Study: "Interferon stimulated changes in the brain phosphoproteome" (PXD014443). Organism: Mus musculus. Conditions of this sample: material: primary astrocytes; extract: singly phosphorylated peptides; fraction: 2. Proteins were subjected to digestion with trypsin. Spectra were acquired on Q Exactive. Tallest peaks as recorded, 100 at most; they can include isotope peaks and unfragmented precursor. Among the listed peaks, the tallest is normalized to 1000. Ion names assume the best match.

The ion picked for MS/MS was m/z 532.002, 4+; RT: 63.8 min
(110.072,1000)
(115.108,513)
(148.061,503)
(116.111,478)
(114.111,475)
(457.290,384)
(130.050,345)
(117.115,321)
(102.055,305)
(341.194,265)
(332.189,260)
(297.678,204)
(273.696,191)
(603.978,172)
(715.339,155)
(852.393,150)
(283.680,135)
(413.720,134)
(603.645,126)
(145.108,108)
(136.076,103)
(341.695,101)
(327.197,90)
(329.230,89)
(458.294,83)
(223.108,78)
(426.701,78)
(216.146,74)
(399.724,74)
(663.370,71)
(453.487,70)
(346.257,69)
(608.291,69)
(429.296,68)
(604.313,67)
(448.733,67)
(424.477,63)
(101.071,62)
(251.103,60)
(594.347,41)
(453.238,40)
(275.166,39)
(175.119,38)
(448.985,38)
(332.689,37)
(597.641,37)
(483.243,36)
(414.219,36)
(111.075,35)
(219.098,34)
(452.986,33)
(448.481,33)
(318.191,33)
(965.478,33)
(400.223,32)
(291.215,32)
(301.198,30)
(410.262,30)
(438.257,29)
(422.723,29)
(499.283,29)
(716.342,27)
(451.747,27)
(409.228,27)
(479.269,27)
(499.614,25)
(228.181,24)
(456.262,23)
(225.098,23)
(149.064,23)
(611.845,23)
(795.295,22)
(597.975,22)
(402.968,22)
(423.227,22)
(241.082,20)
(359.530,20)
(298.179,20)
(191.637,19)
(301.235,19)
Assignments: 110.072 immonium H | 115.108 tag reporter | 148.061 y1 | 116.111 tag reporter | 114.111 tag reporter | 457.290 b3 | 130.050 y1-H2O | 117.115 tag reporter | 102.055 immonium E | 341.194 b5 2+ | 332.189 b5-H2O 2+ | 297.678 b4 2+ | 413.720 b6-H2O 2+ | 145.108 tag ion | 136.076 immonium Y | 341.695 b5 2+ isotope | 329.230 b2 | 458.294 b3 isotope | 223.108 int. SY-CO | 216.146 b1 | 663.370 b5-H2O | 429.296 a3 | 101.071 immonium Q | 251.103 int. SY | 594.347 b4 | 332.689 b5-H2O 2+ isotope | 414.219 b6-H2O 2+ isotope | 111.075 immonium H isotope | 219.098 y2 | 410.262 int. HK[+144.1021] | 422.723 b6 2+ | 499.283 b10 3+ | 479.269 b7 2+ | 499.614 b10 3+ isotope | 456.262 b9 3+ | 225.098 int. HS | 149.064 y1 isotope | 423.227 b6 2+ isotope | 298.179 b4 2+ isotope | 301.235 a2
Assignment: [+144.1021]-ALQHSYLHK[+144.1021]EES[+79.9663]DAE 70%; alternatively [+144.1021]-ALQHS[+79.9663]YLHK[+144.1021]EESDAE 25%
Too few site-determining ions to place the modification firmly.
Organism: Mus musculus